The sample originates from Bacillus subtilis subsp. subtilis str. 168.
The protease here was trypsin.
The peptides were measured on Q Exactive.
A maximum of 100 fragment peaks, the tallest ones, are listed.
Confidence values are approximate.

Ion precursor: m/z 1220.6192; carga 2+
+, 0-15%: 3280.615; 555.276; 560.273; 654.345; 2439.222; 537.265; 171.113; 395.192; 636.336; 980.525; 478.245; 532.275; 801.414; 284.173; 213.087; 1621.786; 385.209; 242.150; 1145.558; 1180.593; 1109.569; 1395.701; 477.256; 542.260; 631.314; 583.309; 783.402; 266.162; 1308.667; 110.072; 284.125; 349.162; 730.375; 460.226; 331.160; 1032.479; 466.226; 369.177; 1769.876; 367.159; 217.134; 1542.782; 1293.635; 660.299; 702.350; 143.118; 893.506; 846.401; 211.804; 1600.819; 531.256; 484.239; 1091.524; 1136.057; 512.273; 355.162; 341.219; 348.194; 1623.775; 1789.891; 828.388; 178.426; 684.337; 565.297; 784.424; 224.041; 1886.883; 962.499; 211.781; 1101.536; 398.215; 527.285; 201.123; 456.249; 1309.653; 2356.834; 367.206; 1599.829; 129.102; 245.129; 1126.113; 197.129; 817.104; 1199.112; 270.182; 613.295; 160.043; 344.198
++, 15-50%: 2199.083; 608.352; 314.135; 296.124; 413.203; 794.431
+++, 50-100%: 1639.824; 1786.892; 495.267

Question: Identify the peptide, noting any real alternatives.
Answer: VAAPDTVFPFSQAESVWLPNHK, probability 0.99

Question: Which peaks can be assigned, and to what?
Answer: 1639.824 = y14, 1786.892 = y15, 495.267 = y4, 2199.083 = y19, 608.352 = y5, 314.135 = PDT internal, 296.124 = PDT-H2O internal, 413.203 = PDTV internal, 794.431 = y6, 555.276 = b6, 560.273 = PDTVF internal, 654.345 = b7, 537.265 = b6-H2O, 171.113 = b2, 636.336 = b7-H2O, 980.525 = y8, 478.245 = y4-NH3, 801.414 = b8, 284.173 = y2, 213.087 = PD internal, 242.150 = b3, 1109.569 = y9, 1395.701 = y12, 477.256 = y4-H2O, 783.402 = b8-H2O, 266.162 = y2-H2O, 1308.667 = y11, 110.072 = Imm-H, 284.125 = APD internal, 349.162 = PNH internal, 1769.876 = y15-NH3, 217.134 = FP-CO internal, 1542.782 = y13, 660.299 = PFSQAE internal, 143.118 = a2, 893.506 = y7, 531.256 = PFSQA internal, 1091.524 = y19-NH3++, 355.162 = AAPD internal, 348.194 = TVF internal, 398.215 = y3, 527.285 = a6, 201.123 = TV internal, 129.102 = y1-H2O, 245.129 = FP internal, 344.198 = VFP internal

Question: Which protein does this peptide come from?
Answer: Pyruvate dehydrogenase E1 component subunit beta (pdhB, P21882), residues 292 to 313.

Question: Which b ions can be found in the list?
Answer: b2, b3, b6, b7 and b8.

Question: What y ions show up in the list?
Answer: y2, y3, y4, y5, y6, y7, y8, y9, y11, y12, y13, y14, y15 and y19.

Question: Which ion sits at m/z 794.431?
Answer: It is y6 at m/z 794.431: the last 6 residues (WLPNHK), charge 1+.